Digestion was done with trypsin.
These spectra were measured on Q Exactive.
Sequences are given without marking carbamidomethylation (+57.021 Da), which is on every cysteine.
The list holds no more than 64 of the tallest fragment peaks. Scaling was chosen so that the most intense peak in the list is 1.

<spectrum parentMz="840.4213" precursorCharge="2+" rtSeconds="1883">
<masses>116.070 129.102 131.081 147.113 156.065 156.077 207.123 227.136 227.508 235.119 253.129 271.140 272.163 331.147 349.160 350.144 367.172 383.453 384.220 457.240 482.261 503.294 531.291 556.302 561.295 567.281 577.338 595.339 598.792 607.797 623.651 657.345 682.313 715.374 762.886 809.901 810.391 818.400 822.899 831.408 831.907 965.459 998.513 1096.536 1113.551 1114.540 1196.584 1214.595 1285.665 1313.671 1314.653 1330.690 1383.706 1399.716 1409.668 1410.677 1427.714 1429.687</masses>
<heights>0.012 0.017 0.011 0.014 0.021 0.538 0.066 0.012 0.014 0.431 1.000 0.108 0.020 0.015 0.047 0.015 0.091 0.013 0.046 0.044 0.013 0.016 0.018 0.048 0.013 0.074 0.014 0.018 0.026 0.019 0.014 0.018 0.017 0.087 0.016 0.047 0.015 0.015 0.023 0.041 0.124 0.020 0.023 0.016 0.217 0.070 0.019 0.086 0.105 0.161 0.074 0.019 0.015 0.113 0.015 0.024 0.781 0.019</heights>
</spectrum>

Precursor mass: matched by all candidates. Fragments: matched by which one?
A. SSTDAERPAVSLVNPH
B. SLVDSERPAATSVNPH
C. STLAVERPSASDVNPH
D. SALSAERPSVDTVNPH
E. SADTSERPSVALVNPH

Result: D, SALSAERPSVDTVNPH. Count of matched b and y ions: 9 for A, 9 for B, 9 for C, 17 for D and 9 for E.

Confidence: 99%
Assignments:
253.129 → y2
1427.714 → b14
156.077 → y1
235.119 → y2-H2O
1113.551 → b11
1313.671 → b13
831.907 → parent-NH3++
1399.716 → a14
367.172 → y3
715.374 → b7
1214.595 → b12
567.281 → y5
349.160 → y3-H2O
831.408 → parent-H2O++
598.792 → b12-H2O++
1410.677 → b14-NH3
998.513 → b10
272.163 → b3
965.459 → y9
1196.584 → b12-H2O
607.797 → b12++
657.345 → b13++
682.313 → y6
762.886 → b15++
1096.536 → b11-NH3
350.144 → y3-NH3
561.295 → y10++
131.081 → a2